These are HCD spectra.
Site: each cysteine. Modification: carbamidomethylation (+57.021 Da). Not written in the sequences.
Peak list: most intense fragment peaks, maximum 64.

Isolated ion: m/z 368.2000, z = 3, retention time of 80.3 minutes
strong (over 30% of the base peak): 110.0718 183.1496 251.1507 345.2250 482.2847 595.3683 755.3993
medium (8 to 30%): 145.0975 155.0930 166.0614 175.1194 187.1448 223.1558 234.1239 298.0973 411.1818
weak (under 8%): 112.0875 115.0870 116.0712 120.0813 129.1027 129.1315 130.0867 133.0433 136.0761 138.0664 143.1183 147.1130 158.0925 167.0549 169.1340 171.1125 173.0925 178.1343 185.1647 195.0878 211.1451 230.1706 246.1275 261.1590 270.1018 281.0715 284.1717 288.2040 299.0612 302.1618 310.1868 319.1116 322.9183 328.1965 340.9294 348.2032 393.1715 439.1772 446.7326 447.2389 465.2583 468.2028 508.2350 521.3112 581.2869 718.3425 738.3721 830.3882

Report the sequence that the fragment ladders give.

The neutral mass is 1101.578 Da for the 3+ precursor at m/z 368.2000.

y series | from C-terminus | start H2O + H+ (19.018):
y1 175.1194: +156.1016 = R
y2 288.2040: +113.0846 = L/I
y3 345.2250: +57.0210 = G
y4 482.2847: +137.0597 = H
y5 595.3683: +113.0836 = L/I
y6 755.3993: +160.0310 = C(+57.02)
Subtract the last y ion from the whole peptide (MH+): 347.19 = a gap, not read here

b ions, from the N-terminus, starting at a proton (1.007):
b2 211.1451: +210.1378 = a gap that may be L/I + P (this step gives no order)
b3 348.2032: +137.0581 = H
b4 508.2350: +160.0318 = C(+57.02)

Putting the steps together: (210.1378 Da)HCLHGLR. This is not a full sequence. Any L could be I.

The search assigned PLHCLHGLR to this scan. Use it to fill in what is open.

210.1378: PL, 210.137 by calculation
Its calculated mass is 1101.587 Da, and the precursor gives 1101.578.

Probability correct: 90%
Peaks accounted for: 175.12 (y1 +R) | 288.20 (y2 +L) | 345.23 (y3 +G) | 482.28 (y4 +H) | 595.37 (y5 +L) | 755.40 (y6 +C) | 446.73 (y7(2+) +H) | 211.15 (b2 +PL) | 348.20 (b3 +H) | 508.24 (b4 +C) | 158.09 (y1-NH3) | 328.20 (y3-NH3) | 465.26 (y4-NH3) | 738.37 (y6-NH3) | 183.15 (a2) | 143.12 (GL-CO internal) | 171.11 (GL internal) | 195.09 (HG internal) | 223.16 (LH-CO internal) | 251.15 (LH internal) | 270.10 (HC-CO internal) | 298.10 (HC internal) | 411.18 (LHC internal) | 468.20 (CLHG internal) | 110.07 (imm. H) | 112.09 (imm. R-NH3) | 133.04 (imm. C(cam))